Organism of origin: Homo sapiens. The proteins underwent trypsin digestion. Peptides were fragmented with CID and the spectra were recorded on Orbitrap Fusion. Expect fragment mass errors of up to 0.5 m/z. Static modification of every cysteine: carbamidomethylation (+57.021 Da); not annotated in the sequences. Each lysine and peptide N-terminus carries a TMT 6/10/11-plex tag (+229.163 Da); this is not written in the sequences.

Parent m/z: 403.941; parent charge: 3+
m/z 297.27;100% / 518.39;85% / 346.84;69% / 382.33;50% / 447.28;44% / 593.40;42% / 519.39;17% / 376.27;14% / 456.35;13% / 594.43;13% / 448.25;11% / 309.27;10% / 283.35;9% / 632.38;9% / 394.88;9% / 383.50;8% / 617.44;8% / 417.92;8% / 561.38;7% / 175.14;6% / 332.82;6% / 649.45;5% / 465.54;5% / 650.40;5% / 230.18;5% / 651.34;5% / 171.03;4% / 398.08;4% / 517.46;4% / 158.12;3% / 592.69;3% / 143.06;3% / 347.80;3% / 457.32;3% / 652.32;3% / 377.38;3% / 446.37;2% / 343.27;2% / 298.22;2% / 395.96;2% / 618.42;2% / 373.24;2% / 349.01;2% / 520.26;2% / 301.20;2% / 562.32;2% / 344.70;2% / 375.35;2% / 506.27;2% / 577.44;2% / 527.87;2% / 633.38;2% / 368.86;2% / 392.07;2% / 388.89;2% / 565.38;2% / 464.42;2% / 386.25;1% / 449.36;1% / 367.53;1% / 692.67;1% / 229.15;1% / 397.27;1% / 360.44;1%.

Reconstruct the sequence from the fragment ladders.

Taking the precursor at m/z 403.941 with its charge of 3+, we get a neutral mass of 1208.801 Da.

The y ions, taken from the C-terminus, build up from water plus a proton (19.018):
y1 376.27: +357.25 = K(+229.16)
y2 447.28: +71.01 = A
y3 518.39: +71.11 = A
y4 617.44: +99.05 = V
Delta (MH+ - last y): 592.37 = an unread stretch

Starting from a proton (1.007), the b series reads from the N-terminus:
b1 343.27: +342.26 = L/I with the terminal +229.16
b2 456.35: +113.08 = L/I
b3 593.40: +137.05 = H

The spectrum matches LLHVAAK, whose calculated mass is 1208.801 Da. Telling L from I takes more than these masses.

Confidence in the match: confident, 99%
Annotated peaks: 297.27 [b3(2+)] | 309.27 [y4(2+)] | 343.27 [b1] | 346.84 [b4(2+)] | 376.27 [y1] | 377.38 [y1 iso1] | 382.33 [b5(2+)] | 417.92 [b6(2+)] | 447.28 [y2] | 448.25 [y2 iso1] | 456.35 [b2] | 457.32 [b2 iso1] | 518.39 [y3] | 519.39 [y3 iso1] | 593.40 [b3] | 594.43 [b3 iso1] | 617.44 [y4] | 618.42 [y4 iso1]